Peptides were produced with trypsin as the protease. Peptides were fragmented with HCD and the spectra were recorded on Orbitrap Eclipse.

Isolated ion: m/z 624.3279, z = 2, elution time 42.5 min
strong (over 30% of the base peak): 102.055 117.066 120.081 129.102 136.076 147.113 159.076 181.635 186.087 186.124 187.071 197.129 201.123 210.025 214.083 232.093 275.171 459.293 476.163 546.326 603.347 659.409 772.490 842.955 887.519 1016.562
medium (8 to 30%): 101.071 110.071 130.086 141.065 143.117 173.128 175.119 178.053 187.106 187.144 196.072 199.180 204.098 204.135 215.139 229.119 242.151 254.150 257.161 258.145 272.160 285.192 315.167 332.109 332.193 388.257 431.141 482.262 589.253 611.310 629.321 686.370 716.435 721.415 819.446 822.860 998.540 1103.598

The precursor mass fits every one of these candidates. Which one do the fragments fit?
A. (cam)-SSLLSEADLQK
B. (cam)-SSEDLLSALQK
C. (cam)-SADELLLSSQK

B
Matched b and y ions by option: 6 for A, 13 for B and 3 for C.

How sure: fairly confident, 85%
What each peak is:
y1 147.113
y2 275.171
y3 388.257
y4 459.293
y5 546.326
y6 659.409
y7 772.490
y8 887.519
y9 1016.562
y10 1103.598
b2 232.093
b4 476.163
b5 589.253
y1-H2O 129.102
y1-NH3 130.086
y2-H2O 257.161
y2-NH3 258.145
y9-H2O 998.540
b2-H2O 214.083
a1 117.066
a2 204.098
SA-H2O internal 141.065
SA internal 159.076
LS-CO internal 173.128
LS internal 201.123
DL internal 229.119
LQ internal 242.151
LSA-H2O internal 254.150
LSA internal 272.160
SED internal 332.109
immonium Q 101.071
immonium E 102.055